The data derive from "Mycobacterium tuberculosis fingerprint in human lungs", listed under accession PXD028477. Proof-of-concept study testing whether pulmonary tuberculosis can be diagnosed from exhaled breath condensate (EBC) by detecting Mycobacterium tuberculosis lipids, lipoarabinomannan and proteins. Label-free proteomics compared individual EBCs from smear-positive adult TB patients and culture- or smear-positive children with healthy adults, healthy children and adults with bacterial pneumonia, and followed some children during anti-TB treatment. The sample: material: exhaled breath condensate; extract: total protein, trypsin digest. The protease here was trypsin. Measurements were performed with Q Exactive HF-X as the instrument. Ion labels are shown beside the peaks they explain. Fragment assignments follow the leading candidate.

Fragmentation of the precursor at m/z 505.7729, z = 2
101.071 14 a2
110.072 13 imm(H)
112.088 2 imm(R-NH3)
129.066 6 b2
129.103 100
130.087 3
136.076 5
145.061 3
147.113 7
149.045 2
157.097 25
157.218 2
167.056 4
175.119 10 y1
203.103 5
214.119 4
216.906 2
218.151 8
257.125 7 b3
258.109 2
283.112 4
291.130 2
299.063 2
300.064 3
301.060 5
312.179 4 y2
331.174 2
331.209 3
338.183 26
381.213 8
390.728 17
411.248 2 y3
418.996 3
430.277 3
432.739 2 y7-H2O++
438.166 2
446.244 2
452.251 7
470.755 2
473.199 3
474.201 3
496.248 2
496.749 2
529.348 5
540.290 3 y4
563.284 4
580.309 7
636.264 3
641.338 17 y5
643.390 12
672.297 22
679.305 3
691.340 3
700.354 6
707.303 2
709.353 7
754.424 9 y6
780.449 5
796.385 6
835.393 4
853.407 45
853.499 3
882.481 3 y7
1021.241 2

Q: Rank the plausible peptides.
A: GAQITEVHR
Chance of being right: 99%
Alternative assignments: n/a
Likely also present: GVGSEQAYAK/2 at m/z 505.25, with y1 147.11, b2 157.10, b3 214.12, y2 218.15, y3 381.21, y4 452.25, y5 580.31, y6 709.35, y7 796.39, y8 853.41